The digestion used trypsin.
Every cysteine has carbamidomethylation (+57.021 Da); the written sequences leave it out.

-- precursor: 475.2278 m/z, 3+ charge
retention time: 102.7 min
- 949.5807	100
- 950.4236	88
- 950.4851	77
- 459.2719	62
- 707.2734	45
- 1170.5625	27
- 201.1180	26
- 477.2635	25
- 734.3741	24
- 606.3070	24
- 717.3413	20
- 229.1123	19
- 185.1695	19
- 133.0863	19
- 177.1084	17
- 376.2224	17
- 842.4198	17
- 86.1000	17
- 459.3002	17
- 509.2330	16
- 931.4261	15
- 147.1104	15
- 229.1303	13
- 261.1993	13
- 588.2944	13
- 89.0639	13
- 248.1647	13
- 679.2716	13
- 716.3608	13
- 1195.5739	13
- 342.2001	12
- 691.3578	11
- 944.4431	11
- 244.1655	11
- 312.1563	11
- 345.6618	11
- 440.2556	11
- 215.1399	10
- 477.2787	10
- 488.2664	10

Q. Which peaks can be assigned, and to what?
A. y1 147.1104 | y2 248.1647 | b3 342.2001 | y3 376.2224 | y4 477.2635 | y5-H2O 588.2944 | y5 606.3070 | y6-H2O 716.3608 | y6-NH3 717.3413 | y6 734.3741 | y10 1195.5739

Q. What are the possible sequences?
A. VELSNM(ox)QETQTK (near certain)

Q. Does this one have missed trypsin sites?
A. There are none.

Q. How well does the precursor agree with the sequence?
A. The deviation from the calculated m/z of 475.2293 is -3.1 ppm.

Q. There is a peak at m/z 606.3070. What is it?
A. It is y5 at m/z 606.3070: the last 5 residues (ETQTK), charge 1+.

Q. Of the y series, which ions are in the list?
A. y1, y2, y3, y4, y5, y6 and y10.